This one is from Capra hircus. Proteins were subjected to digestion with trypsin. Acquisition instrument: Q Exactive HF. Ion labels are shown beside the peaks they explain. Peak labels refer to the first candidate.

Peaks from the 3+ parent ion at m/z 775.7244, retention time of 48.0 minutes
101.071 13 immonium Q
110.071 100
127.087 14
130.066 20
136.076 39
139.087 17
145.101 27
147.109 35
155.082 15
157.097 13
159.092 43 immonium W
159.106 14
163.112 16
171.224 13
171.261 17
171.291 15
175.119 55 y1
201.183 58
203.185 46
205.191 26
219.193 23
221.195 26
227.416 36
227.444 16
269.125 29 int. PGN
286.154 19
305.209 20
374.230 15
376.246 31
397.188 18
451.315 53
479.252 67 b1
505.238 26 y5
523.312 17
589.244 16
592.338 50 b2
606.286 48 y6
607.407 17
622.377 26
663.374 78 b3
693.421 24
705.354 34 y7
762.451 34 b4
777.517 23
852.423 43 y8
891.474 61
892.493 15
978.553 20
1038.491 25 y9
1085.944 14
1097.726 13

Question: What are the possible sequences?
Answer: (+304.21)-C(+71.04)IAVEPGNQWFVTGSADR
Confidence: 90%
Close rivals: nothing close